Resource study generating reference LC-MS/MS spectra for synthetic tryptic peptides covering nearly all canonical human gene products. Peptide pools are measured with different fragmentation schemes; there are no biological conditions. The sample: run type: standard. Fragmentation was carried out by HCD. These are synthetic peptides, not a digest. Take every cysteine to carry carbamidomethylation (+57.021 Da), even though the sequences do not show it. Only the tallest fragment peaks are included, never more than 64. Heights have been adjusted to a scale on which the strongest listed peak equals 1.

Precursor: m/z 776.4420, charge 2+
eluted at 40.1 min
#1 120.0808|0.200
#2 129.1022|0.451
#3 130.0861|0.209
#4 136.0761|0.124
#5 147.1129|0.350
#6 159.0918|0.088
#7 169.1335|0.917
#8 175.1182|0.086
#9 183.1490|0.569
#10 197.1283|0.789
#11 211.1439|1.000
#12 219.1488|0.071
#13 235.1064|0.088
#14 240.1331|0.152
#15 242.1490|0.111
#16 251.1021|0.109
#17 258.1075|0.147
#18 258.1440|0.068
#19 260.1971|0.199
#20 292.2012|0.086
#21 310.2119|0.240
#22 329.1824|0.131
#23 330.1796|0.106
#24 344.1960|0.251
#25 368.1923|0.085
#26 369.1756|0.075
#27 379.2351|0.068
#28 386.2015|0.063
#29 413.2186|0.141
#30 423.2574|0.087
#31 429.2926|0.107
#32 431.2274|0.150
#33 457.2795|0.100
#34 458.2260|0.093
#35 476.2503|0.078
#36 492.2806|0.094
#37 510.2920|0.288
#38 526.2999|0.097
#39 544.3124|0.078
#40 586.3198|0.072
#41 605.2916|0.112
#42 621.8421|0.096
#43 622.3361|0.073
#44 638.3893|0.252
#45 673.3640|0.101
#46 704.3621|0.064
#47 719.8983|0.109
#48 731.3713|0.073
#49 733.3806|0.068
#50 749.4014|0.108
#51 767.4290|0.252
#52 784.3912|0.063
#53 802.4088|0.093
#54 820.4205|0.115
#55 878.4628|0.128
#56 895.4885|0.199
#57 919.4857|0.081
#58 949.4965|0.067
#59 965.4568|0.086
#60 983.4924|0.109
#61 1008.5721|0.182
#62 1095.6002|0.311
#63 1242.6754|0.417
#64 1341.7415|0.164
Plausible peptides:
1) LPVFSLQEKSYIK (confident, 99%)
Modifications: none
Theoretical neutral mass: 1550.8708 Da
Neutral mass: 1550.869 Da
Annotated peaks: 147.1129 (y1 +K), 260.1971 (y2 +I), 423.2574 (y3 +Y), 510.2920 (y4 +S), 638.3893 (y5 +K), 767.4290 (y6 +E), 895.4885 (y7 +Q), 1008.5721 (y8 +L), 1095.6002 (y9 +S), 1242.6754 (y10 +F), 621.8421 (y10^2+), 1341.7415 (y11 +V), 719.8983 (y12^2+ +P), 211.1439 (b2 +LP), 310.2119 (b3 +V), 457.2795 (b4 +F), 544.3124 (b5 +S), 129.1022 (y1-18), 130.0861 (y1-17), 492.2806 (y4-18), 878.4628 (y7-17), 292.2012 (b3-18), 526.2999 (b5-18), 183.1490 (a2), 169.1335 (internal-PV-28), 197.1283 (internal-PV), 235.1064 (internal-FS), 240.1331 (internal-EK-18), 242.1490 (internal-LQ), 251.1021 (internal-SY), 258.1075 (internal-QE), 258.1440 (internal-EK), 329.1824 (internal-SLQ), 344.1960 (internal-PVF), 368.1923 (internal-QEK-18), 386.2015 (internal-QEK), 431.2274 (internal-PVFS), 458.2260 (internal-SLQE), 476.2503 (internal-FSLQ), 120.0808 (imm. F), 136.0761 (imm. Y)